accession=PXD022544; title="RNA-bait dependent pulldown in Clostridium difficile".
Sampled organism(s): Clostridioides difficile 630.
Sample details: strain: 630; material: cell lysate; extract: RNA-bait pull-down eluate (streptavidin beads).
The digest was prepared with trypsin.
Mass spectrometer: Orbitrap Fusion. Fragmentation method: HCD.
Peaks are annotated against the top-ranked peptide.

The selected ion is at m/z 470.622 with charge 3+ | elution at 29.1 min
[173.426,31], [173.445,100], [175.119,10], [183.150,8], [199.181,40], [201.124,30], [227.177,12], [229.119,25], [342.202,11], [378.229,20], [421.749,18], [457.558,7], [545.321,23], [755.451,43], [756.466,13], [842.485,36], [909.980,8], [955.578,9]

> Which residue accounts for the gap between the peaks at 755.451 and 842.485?
A difference of 87.034 is observed; it matches serine (S), residue mass 87.032.

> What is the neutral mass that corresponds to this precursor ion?
Result 1408.844 Da; calc: (m/z − 1.00728) × 3.

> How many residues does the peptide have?
Peptide length = 13 residues.

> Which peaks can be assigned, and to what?
- 175.119: y1
- 545.321: y5
- 755.451: y7
- 378.229: y7^2
- 842.485: y8
- 421.749: y8^2
- 955.578: y9
- 227.177: b2
- 342.202: b3
- 199.181: a2
- 201.124: internal IS
- 229.119: internal ID

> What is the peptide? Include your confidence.
IIDLISPIGKGQR (99%)

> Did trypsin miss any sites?
The chain stayed uncut after K10, which makes 1.

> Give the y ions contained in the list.
y1, y5, y7, y8 and y9.